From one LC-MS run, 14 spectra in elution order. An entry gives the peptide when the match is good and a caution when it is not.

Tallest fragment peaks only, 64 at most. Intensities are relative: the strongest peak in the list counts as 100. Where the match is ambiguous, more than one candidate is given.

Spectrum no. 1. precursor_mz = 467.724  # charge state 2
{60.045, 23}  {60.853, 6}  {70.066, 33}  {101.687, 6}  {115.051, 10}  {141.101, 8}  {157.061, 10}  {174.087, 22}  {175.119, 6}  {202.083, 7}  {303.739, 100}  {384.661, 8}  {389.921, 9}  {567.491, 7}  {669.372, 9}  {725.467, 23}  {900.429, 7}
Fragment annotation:
70.066	imm. P
60.045	imm. S
174.087	a(2)
669.372	y(7)-64
202.083	b(2)
175.119	y(1)
Interpretation: NSPAGM[+15.9949]VSR, probability 0.35

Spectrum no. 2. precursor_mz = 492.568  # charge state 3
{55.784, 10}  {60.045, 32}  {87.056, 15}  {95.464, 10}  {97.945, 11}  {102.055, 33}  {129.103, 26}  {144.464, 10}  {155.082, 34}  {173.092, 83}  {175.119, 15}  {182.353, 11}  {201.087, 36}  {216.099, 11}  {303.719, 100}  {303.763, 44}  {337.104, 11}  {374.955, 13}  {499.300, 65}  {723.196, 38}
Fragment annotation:
173.092	a(2)
499.300	y(4)
201.087	b(2)
102.055	imm. E
87.056	imm. N
175.119	y(1)
Interpretation: AENTDM[+15.9949]NGKPINR, probability 0.75

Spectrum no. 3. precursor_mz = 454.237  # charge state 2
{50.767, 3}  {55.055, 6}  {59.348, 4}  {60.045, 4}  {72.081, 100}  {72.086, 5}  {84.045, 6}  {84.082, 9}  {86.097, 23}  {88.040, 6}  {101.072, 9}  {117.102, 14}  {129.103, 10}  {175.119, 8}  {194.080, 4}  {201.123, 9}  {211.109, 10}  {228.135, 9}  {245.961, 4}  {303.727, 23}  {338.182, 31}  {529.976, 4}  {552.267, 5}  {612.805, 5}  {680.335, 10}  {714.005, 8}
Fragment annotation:
72.081	imm. V
338.182	y(2)
680.335	y(5)
211.109	b(2)-17
228.135	b(2)
101.072	imm. Q
175.119	y(1)
84.045	imm. Q-17
88.040	imm. D
Interpretation: VQQVDYR, probability 0.80

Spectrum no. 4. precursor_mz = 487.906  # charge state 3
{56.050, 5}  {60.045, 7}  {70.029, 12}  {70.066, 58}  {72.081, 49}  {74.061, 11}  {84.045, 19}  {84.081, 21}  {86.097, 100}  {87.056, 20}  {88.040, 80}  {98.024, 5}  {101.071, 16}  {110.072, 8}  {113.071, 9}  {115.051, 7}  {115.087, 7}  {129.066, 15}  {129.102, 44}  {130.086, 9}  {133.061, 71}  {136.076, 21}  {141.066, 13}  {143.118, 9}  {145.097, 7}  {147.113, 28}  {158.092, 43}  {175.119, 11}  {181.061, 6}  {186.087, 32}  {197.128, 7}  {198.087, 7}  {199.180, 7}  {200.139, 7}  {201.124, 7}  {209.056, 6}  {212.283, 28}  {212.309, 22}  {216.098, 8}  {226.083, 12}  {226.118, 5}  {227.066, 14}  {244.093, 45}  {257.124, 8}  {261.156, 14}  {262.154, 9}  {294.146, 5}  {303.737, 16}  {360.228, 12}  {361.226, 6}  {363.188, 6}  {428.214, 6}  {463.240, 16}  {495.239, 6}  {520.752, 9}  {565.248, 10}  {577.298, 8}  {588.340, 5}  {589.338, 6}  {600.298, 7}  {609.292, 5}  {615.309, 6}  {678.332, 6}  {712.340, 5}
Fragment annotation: no assignments
Interpretation: not identified

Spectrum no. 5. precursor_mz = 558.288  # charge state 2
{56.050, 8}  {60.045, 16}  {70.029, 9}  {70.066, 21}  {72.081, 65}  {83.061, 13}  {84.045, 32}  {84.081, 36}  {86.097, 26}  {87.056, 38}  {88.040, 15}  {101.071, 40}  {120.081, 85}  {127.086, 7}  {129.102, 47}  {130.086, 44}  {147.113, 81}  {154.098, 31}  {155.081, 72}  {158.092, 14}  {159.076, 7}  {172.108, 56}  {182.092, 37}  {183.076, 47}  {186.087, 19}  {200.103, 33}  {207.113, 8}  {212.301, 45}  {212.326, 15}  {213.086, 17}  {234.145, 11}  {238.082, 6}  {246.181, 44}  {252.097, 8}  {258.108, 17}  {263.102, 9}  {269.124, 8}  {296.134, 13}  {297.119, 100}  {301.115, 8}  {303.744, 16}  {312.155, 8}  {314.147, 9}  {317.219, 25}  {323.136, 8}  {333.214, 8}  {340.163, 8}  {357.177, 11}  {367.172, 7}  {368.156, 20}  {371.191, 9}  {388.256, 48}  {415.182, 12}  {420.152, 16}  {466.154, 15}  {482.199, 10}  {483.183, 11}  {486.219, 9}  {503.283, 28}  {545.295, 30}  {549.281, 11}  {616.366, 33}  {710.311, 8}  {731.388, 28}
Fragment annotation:
297.119	b(3)-17
147.113	y(1)
72.081	imm. V
172.108	a(2)
388.256	y(4)
183.076	b(2)-17
129.102	y(1)-18
130.086	y(1)-17
246.181	y(2)
101.071	a(1)
87.056	imm. N
182.092	b(2)-18
84.081	imm. K-17
616.366	y(6)
200.103	b(2)
84.045	imm. Q-17
731.388	y(7)
503.283	y(5)
86.097	imm. L/I
317.219	y(3)
368.156	b(4)-17
186.087	internal AN
258.108	internal DAA
88.040	imm. D
158.092	internal AN-28
296.134	b(3)-18
415.182	internal ADID
483.183	b(5)-17
549.281	precursor-18^2
357.177	internal DAAV
482.199	b(5)-18
314.147	b(3)
371.191	internal IDAA
710.311	b(7)-18
301.115	internal NAD
367.172	b(4)-18
Interpretation: QANADIDAAVK, probability 0.99
Mods: none

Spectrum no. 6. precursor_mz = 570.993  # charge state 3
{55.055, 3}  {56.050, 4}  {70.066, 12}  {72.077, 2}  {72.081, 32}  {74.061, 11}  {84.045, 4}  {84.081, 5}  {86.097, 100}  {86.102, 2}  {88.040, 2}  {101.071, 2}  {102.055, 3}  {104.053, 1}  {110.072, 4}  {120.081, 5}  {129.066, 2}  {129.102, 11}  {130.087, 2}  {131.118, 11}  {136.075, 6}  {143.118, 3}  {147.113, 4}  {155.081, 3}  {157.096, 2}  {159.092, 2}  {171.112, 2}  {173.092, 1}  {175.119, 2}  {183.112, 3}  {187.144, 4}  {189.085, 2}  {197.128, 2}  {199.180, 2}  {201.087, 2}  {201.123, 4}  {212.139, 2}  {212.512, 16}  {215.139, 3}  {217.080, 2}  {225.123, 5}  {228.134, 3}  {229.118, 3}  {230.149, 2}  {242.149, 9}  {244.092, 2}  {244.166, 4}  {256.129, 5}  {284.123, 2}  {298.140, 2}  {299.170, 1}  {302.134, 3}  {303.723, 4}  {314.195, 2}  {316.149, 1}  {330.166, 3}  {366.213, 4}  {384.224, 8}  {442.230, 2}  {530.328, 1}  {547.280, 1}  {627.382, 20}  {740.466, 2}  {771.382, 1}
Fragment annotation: no assignments
Interpretation: no reliable match

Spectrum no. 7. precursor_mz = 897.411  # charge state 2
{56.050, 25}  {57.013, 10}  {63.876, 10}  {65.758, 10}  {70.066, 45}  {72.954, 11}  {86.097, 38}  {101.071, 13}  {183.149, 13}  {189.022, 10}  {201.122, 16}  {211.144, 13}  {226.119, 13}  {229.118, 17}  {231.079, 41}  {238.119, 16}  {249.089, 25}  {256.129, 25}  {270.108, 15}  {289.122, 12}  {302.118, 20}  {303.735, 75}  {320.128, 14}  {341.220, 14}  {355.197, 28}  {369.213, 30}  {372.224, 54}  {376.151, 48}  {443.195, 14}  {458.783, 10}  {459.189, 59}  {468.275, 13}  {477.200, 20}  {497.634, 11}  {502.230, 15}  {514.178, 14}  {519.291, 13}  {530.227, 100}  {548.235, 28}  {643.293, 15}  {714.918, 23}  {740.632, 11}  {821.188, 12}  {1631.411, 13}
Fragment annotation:
530.227	b(5)-18
459.189	b(4)-18
372.224	y(3)
376.151	b(3)
70.066	imm. P
231.079	internal M[+15.9949]T-18
86.097	imm. L/I
355.197	y(3)-17
548.235	b(5)
249.089	internal M[+15.9949]T
302.118	internal M[+15.9949]TA-18
477.200	b(4)
229.118	b(2)
201.122	a(2)
270.108	internal PGD
514.178	internal PGDED
320.128	internal M[+15.9949]TA
101.071	imm. Q
211.144	internal IP
519.291	y(4)
226.119	internal PQ
183.149	internal IP-28
Interpretation: DIM[+15.9949]TAIPGDEDTFPQK, probability 0.85
Mods: oxidation on M3

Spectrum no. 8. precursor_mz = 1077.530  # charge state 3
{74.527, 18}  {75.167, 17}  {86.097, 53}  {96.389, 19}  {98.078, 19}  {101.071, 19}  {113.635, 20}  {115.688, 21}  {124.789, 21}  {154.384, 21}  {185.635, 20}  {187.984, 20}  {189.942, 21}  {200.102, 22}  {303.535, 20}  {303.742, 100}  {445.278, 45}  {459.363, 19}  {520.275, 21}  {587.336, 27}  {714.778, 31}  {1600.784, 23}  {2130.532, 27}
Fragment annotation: no assignments
Interpretation: not identified

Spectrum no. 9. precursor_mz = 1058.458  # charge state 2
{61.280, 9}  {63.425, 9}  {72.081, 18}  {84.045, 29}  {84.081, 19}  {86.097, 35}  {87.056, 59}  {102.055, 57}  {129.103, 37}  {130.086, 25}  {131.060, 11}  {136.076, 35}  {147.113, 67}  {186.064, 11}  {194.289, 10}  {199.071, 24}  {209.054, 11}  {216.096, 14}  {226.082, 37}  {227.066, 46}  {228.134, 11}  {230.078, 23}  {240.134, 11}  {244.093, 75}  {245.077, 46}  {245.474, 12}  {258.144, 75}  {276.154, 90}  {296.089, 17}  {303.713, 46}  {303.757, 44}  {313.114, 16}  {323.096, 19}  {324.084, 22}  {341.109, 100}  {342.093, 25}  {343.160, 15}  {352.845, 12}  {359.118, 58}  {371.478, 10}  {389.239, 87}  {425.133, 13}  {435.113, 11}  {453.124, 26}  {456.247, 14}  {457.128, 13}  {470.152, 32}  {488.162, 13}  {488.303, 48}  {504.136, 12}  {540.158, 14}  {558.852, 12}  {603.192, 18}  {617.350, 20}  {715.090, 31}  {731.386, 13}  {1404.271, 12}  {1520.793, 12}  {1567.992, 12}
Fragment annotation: no assignments
Interpretation: no reliable match

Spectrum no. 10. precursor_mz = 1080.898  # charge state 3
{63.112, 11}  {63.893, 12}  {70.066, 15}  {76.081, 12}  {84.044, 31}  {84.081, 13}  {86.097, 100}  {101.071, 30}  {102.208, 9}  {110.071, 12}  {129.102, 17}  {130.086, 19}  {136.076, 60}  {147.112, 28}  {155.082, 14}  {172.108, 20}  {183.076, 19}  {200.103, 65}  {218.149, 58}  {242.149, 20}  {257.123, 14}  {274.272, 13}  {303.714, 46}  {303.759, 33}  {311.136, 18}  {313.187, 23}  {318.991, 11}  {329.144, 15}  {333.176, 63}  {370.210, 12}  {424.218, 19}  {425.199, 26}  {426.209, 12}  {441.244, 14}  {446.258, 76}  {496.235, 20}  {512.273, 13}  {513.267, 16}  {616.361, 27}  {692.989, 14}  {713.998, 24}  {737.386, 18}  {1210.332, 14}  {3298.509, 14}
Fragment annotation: no assignments
Interpretation: no reliable match

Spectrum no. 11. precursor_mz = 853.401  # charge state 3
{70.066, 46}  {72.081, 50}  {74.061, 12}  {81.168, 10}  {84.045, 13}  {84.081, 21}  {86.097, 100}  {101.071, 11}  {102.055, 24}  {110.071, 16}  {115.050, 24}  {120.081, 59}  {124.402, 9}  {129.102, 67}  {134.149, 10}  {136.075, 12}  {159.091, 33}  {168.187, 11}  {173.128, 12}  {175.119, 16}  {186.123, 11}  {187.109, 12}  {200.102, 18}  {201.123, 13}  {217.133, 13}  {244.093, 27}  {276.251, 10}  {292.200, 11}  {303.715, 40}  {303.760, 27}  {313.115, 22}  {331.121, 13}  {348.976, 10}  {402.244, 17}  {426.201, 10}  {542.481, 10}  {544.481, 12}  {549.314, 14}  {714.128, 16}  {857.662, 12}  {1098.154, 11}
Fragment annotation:
86.097	imm. L/I
120.081	imm. F
70.066	imm. P
159.091	imm. W
244.093	b(3)
102.055	imm. E
115.050	b(2)
313.115	b(4)-18
84.081	imm. K-17
402.244	y(3)
175.119	y(1)
549.314	y(4)
84.045	imm. E-18
201.123	internal SI
331.121	b(4)
173.128	internal SI-28
186.123	internal GK
426.201	b(5)-18
Interpretation: GGESIWGKPFEDEFSDDLFNLR, probability 0.90
Mods: none

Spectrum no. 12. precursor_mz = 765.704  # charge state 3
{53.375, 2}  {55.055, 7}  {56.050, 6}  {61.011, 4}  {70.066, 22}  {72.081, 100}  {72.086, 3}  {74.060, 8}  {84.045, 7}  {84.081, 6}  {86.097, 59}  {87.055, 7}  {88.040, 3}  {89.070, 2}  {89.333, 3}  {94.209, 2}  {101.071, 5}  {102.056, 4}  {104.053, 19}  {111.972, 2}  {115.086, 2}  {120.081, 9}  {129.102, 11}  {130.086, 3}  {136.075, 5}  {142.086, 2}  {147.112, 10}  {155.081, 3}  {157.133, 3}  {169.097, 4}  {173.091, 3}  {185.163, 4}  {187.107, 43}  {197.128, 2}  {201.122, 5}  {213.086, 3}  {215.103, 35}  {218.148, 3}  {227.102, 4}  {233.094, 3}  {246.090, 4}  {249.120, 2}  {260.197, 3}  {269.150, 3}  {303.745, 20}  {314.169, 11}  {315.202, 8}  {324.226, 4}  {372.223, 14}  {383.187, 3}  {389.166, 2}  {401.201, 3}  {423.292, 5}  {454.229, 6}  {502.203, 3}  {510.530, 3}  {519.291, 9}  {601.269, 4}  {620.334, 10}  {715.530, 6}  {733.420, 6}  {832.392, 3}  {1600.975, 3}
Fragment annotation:
72.081	imm. V
86.097	imm. L/I
187.107	a(2)
215.103	b(2)
70.066	imm. P
104.053	imm. M
372.223	y(4)
129.102	y(1)-18
314.169	b(3)
147.112	y(1)
620.334	y(6)
519.291	y(5)
120.081	imm. F
315.202	y(3)
74.060	y(1)^2
84.045	imm. E-18
733.420	y(7)
454.229	b(5)-18
84.081	imm. K-17
201.122	y(2)-17
102.056	imm. E
169.097	internal PA
173.091	internal TA
401.201	b(4)
130.086	y(1)-17
218.148	y(2)
88.040	a(1)
233.094	internal TM
155.081	internal GP
383.187	b(4)-18
389.166	internal SAET
249.120	internal TF
Interpretation: DVVSAETMVEDDVTALTFGPAK, probability 0.90
Mods: none

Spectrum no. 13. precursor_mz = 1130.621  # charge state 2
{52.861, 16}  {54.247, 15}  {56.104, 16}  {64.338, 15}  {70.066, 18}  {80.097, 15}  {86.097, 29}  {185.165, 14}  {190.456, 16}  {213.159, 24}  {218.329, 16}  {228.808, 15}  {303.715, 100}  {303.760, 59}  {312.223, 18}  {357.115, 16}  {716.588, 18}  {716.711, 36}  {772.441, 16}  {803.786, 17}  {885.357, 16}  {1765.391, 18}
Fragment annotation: no assignments
Interpretation: not identified

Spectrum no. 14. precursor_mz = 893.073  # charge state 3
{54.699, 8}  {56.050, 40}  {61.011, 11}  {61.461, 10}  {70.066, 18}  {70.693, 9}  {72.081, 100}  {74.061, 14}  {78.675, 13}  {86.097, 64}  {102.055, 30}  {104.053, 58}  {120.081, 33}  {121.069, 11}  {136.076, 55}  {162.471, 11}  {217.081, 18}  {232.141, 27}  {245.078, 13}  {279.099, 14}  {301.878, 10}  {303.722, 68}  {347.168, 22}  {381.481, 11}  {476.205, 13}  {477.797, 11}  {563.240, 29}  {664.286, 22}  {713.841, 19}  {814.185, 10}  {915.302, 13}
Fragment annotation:
72.081	imm. V
86.097	imm. L/I
104.053	imm. M
136.076	imm. Y
120.081	imm. F
102.055	a(1)
563.240	y(5)
232.141	y(2)
347.168	y(3)
664.286	y(6)
217.081	internal TD
70.066	imm. P
74.061	imm. T
245.078	internal DE
476.205	y(4)
Interpretation: EPFFQLGEVTDEMVDYLTSEDGR, probability 0.60

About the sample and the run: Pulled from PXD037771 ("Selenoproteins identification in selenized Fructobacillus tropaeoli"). The origin of the sample is Fructobacillus tropaeoli. The study examines how the lactic acid bacterium Fructobacillus tropaeoli CRL 2034 makes selenoproteins. Cells were grown with 0 or 5 ppm selenium, and their cell-free extracts were separated by size-exclusion chromatography with selenium detection by ICP-MS. The main selenium peak was then digested and analysed by shotgun proteomics. Recorded for this sample: strain: CRL 2034; material: cell-free extract; medium: MRSf; time: 24 h growth; extract: size-exclusion chromatography selenium peak fraction, trypsin digest. Peptides were generated by digestion with trypsin. MS instrument: Q Exactive HF | fragmentation: HCD.